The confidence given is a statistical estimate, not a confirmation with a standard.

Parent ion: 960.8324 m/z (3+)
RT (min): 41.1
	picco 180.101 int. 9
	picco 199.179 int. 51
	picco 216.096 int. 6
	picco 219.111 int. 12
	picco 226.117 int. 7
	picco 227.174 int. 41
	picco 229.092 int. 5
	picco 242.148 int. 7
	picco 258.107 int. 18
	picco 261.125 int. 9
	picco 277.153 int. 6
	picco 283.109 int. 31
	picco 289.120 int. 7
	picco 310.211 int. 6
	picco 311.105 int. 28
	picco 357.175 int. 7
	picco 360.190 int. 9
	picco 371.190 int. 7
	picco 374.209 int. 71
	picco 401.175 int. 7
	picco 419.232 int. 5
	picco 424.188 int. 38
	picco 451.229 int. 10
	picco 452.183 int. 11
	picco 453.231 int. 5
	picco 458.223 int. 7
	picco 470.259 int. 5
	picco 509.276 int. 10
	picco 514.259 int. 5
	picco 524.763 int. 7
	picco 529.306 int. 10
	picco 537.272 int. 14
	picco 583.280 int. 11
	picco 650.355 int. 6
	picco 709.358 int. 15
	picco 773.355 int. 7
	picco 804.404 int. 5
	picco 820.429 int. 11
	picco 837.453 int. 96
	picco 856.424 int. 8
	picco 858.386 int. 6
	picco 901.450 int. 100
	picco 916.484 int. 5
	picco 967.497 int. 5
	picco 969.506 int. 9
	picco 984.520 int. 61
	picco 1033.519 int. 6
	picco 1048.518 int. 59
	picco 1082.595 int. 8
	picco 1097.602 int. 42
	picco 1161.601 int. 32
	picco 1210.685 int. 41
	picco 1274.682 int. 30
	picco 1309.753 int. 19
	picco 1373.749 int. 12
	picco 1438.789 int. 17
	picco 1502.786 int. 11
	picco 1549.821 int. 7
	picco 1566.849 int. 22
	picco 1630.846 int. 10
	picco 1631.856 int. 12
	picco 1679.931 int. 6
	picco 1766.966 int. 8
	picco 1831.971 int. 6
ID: LIM[+15.9949]YLTNNASIQEVLLFPQM[+15.9949]RPEK 99%
Mods: oxidation on M3 and oxidation on M20
Share of listed intensity explained: 86%
Taxon: Flavobacterium johnsoniae
Order not fixed by the main ion series: T6-I11, Q19-M20, R21-K24
Assigned peaks:
199.18: a2
216.10: internal TN
226.12: internal PQ
227.17: b2
229.09: internal NN
242.15: internal IQ
258.11: internal QE
261.13: internal IM[+15.9949]
277.15: internal YL
283.11: internal M[+15.9949]Y-CO
310.21: b3-CH4SO
311.11: internal M[+15.9949]Y
357.18: internal QEV
371.19: internal IQE
374.21: b3
401.18: internal TNNA
419.23: y7-CH4SO 2+
424.19: internal IM[+15.9949]Y
451.23: y7 2+
458.22: internal SIQE
470.26: internal IQEV
509.28: a4
524.76: y8 2+
529.31: y4
537.27: b4
650.36: b5
804.40: y6
837.45: y7-CH4SO
901.45: y7
984.52: y8-CH4SO
1048.52: y8
1097.60: y9-CH4SO
1161.60: y9
1210.69: y10-CH4SO
1274.68: y10
1309.75: y11-CH4SO
1373.75: y11
1438.79: y12-CH4SO
1502.79: y12
1566.85: y13-CH4SO
1630.85: y13
1631.86: y13 M+1
1679.93: y14-CH4SO
1766.97: y15-CH4SO

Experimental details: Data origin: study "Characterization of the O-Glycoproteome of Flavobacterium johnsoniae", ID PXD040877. In terms of species, the sample is from Flavobacterium johnsoniae UW101. The protein sample was treated with trypsin for digestion. The measurements were made on Orbitrap Fusion Lumos.